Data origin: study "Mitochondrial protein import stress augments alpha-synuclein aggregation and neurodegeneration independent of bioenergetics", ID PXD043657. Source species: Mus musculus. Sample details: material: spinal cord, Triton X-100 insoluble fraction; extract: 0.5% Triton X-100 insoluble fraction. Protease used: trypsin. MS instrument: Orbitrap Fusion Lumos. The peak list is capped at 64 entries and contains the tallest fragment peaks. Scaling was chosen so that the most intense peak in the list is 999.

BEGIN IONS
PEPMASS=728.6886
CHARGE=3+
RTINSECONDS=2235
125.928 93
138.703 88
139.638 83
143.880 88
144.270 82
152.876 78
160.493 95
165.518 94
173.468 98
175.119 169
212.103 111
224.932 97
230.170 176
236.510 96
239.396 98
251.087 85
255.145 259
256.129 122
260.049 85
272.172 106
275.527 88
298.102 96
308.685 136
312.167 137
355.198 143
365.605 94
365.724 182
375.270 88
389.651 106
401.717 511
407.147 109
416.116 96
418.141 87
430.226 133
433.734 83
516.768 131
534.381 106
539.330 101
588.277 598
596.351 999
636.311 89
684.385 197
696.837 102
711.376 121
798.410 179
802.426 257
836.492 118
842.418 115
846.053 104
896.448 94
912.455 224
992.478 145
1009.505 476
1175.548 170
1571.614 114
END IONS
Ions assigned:
y1 +R: 175.119
y2 +P: 272.172
y5 +PLG: 539.330
y6 +G: 596.351
y7 +D: 711.376
y8 +S: 798.410
y9 +N: 912.455
y10 +P: 1009.505
b3(2+) +(+229.16)-RTE: 308.685
b5 +AD: 802.426
b5(2+): 401.717
b6(2+) +G: 430.226
b9 +NSD: 1175.548
b9(2+): 588.277
y2-17: 255.145
y3-17: 312.167
y10-17: 992.478
b6-17: 842.418
int. PN: 212.103
cleaved tag: 230.170
Sequence: (+229.16)-RTEADGNSDPNSDGPLGPR
ID confidence: very strong, 99%
PTMs: a TMT 6/10/11-plex tag on the N-terminus; Explained intensity: 59%; Bond coverage: 11 of 18; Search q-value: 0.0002; Precursor neutral mass: 2183.044 Da